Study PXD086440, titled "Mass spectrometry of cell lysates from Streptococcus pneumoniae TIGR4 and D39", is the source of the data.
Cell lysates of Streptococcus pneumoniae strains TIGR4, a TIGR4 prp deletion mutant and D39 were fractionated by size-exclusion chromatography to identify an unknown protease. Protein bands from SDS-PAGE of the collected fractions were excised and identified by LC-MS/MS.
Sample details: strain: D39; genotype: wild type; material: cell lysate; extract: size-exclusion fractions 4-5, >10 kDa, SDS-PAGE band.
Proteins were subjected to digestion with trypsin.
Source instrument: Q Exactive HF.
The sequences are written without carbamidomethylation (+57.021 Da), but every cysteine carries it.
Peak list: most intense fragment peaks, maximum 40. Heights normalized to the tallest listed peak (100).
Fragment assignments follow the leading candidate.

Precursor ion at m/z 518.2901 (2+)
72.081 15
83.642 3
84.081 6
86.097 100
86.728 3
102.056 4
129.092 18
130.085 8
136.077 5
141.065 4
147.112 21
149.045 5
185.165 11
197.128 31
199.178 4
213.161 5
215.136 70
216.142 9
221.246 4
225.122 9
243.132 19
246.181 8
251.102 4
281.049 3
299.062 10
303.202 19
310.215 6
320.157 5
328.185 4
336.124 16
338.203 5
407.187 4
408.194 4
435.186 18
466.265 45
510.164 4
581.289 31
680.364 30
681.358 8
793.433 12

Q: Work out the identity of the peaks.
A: y(1) = 147.112, y(2) = 246.181, y(3) = 303.202, y(4) = 466.265, y(5) = 581.289, y(6) = 680.364, y(7) = 793.433, b(2) = 243.132, y(1)-NH3 = 130.085, b(2)-H2O = 225.122, b(3)-H2O = 338.203, a(1) = 102.056, a(2) = 215.136, internal-YGV = 320.157, internal-IVD = 328.185, internal-VDYG = 435.186, imm(V) = 72.081, imm(K-NH3) = 84.081, imm(L/I) = 86.097, imm(Y) = 136.077

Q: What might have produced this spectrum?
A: ELIVDYGVK
Certainty: firm, 99%

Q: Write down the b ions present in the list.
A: b2.

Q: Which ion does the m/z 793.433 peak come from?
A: The peak at m/z 793.433 is the ion y(7), which here means the last 7 residues (IVDYGVK), charge 1+.

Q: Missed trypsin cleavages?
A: None.

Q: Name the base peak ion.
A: m/z 86.097, ion imm(L/I), the immonium ion of leucine or isoleucine.